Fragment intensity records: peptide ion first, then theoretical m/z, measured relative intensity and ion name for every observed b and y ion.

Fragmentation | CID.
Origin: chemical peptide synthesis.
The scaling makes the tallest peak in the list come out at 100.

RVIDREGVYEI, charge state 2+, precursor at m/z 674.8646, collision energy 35
256.177 (1.6) (b2+)
261.145 (0.7) (y2+)
320.698 (3.5) (b5++)
369.261 (5.3) (b3+)
385.219 (9.9) (b6++)
413.730 (5.6) (b7++)
424.208 (1.4) (y3+)
433.224 (0.1) (y7++)
463.264 (6.2) (b8++)
484.288 (100.0) (b4+)
523.276 (0.2) (y4+)
544.796 (21.5) (b9++)
547.280 (0.3) (y9++)
596.814 (0.5) (y10++)
609.317 (61.1) (b10++)
640.389 (4.1) (b5+)
709.340 (1.2) (y6+)
769.432 (0.8) (b6+)
826.453 (0.2) (b7+)
865.441 (98.5) (y7+)
925.521 (0.5) (b8+)
980.468 (6.8) (y8+)
1088.585 (0.3) (b9+)
1093.552 (6.5) (y9+)
1192.621 (11.3) (y10+)
1217.627 (0.1) (b10+)

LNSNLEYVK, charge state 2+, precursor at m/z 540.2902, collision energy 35
228.134 (28.5) (b2+)
246.181 (7.1) (y2+)
269.647 (0.3) (y4++)
315.166 (5.5) (b3+)
326.189 (0.2) (y5++)
383.211 (0.5) (y6++)
409.245 (19.9) (y3+)
426.727 (2.8) (y7++)
429.209 (3.3) (b4+)
483.748 (7.5) (y8++)
651.371 (13.6) (y5+)
671.336 (3.6) (b6+)
765.414 (14.5) (y6+)
834.399 (8.5) (b7+)
852.446 (100.0) (y7+)
933.468 (8.6) (b8+)
966.489 (14.1) (y8+)

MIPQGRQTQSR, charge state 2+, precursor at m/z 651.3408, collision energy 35
245.132 (4.2) (b2+)
262.151 (1.4) (y2+)
310.162 (0.9) (y5++)
342.185 (0.7) (b3+)
342.187 (0.7) (b6++)
388.212 (2.0) (y6++)
390.210 (3.2) (y3+)
416.723 (2.2) (y7++)
470.243 (0.1) (b4+)
491.257 (6.6) (y4+)
520.769 (97.0) (b9++)
527.265 (3.0) (b5+)
529.279 (100.0) (y9++)
585.821 (9.4) (y10++)
619.316 (30.1) (y5+)
683.366 (6.3) (b6+)
775.417 (6.8) (y6+)
811.424 (2.6) (b7+)
832.438 (1.7) (y7+)
912.472 (3.6) (b8+)
960.497 (1.1) (y8+)
1040.531 (42.5) (b9+)
1057.550 (9.1) (y9+)
1127.563 (9.1) (b10+)

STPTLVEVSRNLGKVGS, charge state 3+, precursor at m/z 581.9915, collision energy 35
189.087 (3.7) (b2+)
224.132 (0.1) (y5++)
262.140 (0.4) (y3+)
286.140 (0.2) (b3+)
387.187 (0.7) (b4+)
390.235 (0.5) (y4+)
415.746 (2.3) (y8++)
447.256 (8.6) (y5+)
459.262 (6.3) (y9++)
500.271 (2.1) (b5+)
508.796 (2.6) (y10++)
535.796 (3.4) (b10++)
560.340 (4.2) (y6+)
573.317 (8.8) (y11++)
592.817 (3.6) (b11++)
599.340 (0.5) (b6+)
622.852 (11.1) (y12++)
649.359 (6.0) (b12++)
674.383 (5.8) (y7+)
677.870 (1.6) (b13++)
679.394 (3.8) (y13++)
728.383 (0.9) (b7+)
729.917 (6.5) (y14++)
741.917 (1.1) (b14++)
778.444 (100.0) (y15++)
791.452 (0.7) (b15++)
819.962 (5.8) (b16++)
827.451 (1.8) (b8+)
830.484 (0.2) (y8+)
914.483 (0.6) (b9+)
917.516 (0.6) (y9+)
1016.585 (0.4) (y10+)
1070.584 (0.2) (b10+)
1145.627 (0.1) (y11+)
1184.627 (0.1) (b11+)

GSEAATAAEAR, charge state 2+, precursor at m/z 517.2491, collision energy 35
175.119 (3.5) (y1+)
246.156 (27.7) (y2+)
259.140 (0.1) (y5++)
274.103 (4.9) (b3+)
345.140 (19.8) (b4+)
345.182 (19.8) (y7++)
375.199 (28.4) (y3+)
416.178 (32.6) (b5+)
445.222 (11.4) (y9++)
446.236 (56.3) (y4+)
488.738 (0.7) (y10++)
588.262 (26.7) (b7+)
618.321 (100.0) (y6+)
659.299 (14.4) (b8+)
689.358 (67.0) (y7+)
760.395 (43.4) (y8+)
788.342 (11.8) (b9+)
859.379 (3.9) (b10+)
889.437 (3.0) (y9+)

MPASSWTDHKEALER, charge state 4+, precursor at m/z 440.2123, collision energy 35
175.119 (9.8) (y1+)
209.126 (2.7) (y3++)
229.101 (9.8) (b2+)
244.645 (1.9) (y4++)
249.145 (13.8) (y6+++)
294.831 (36.3) (y7+++)
300.138 (6.3) (b3+)
304.162 (10.4) (y2+)
309.166 (3.0) (y5++)
333.174 (6.6) (y8+++)
366.856 (31.8) (y9+++)
373.214 (20.2) (y6++)
381.175 (5.2) (b10+++)
387.170 (4.7) (b4+)
417.246 (12.7) (y3+)
424.189 (25.3) (b11+++)
428.883 (100.0) (y10+++)
441.743 (1.2) (y7++)
457.893 (9.8) (y11+++)
474.202 (11.5) (b5+)
485.563 (6.6) (b13+++)
486.904 (26.3) (y12+++)
488.283 (21.2) (y4+)
499.257 (57.7) (y8++)
507.211 (5.5) (b9++)
510.583 (84.3) (y13+++)
528.577 (5.4) (b14+++)
549.781 (68.8) (y9++)
571.258 (8.1) (b10++)
617.325 (23.7) (y5+)
635.780 (2.8) (b11++)
642.820 (12.6) (y10++)
660.281 (6.1) (b6+)
671.298 (1.7) (b12++)
686.336 (22.7) (y11++)
729.852 (87.3) (y12++)
745.420 (27.3) (y6+)
765.371 (37.6) (y13++)
792.362 (0.1) (b14++)
876.356 (3.9) (b8+)
882.479 (2.5) (y7+)
1284.633 (0.1) (y10+)

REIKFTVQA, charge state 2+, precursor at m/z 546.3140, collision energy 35
218.114 (25.2) (y2+)
264.169 (0.2) (b4++)
286.151 (8.7) (b2+)
317.182 (5.9) (y3+)
337.703 (1.2) (b5++)
388.227 (3.2) (b6++)
399.235 (29.0) (b3+)
403.742 (0.3) (y7++)
418.230 (3.2) (y4+)
437.761 (6.9) (b7++)
468.263 (0.8) (y8++)
501.790 (49.6) (b8++)
527.330 (28.5) (b4+)
565.298 (4.4) (y5+)
674.398 (22.3) (b5+)
693.393 (5.7) (y6+)
775.446 (16.1) (b6+)
806.477 (3.7) (y7+)
874.515 (100.0) (b7+)
935.520 (2.8) (y8+)
1002.573 (0.2) (b8+)